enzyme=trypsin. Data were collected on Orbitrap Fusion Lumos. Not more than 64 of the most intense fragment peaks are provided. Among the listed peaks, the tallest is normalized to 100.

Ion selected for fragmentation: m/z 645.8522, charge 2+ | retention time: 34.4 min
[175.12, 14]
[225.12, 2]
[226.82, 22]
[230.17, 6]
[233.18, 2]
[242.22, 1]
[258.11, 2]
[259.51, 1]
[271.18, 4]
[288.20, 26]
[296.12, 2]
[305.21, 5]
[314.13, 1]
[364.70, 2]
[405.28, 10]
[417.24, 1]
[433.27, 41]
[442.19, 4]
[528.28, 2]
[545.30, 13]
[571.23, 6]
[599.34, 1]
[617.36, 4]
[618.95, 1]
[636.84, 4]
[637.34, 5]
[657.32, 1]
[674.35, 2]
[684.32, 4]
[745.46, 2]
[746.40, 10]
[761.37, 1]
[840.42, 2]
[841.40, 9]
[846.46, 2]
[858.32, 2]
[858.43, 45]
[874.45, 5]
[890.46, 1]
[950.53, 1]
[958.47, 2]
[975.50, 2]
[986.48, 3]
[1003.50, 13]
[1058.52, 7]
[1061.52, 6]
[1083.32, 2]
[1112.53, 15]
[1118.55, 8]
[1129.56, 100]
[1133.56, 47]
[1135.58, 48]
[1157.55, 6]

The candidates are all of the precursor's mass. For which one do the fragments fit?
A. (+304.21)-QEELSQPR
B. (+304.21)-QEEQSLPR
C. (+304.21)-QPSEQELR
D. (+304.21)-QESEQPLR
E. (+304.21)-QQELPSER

C.

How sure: very high
Assignments: y1 175.12, y2 288.20, y3 417.24, y4 545.30, y5 674.35, y6 761.37, y7 858.43, b1 433.27, b3 617.36, b4 746.40, b5 874.45, b6 1003.50, y2-NH3 271.18, y4-NH3 528.28, y5-NH3 657.32, y7-H2O 840.42, y7-NH3 841.40, b3-H2O 599.34, a1 405.28, a5 846.46, a6 975.50, precursor-H2O++ 636.84, precursor-NH3++ 637.34, EQ internal 258.11, PSE-H2O internal 296.12, PSE internal 314.13, PSEQ internal 442.19, PSEQE internal 571.23, PSEQEL internal 684.32, tag ion 305.21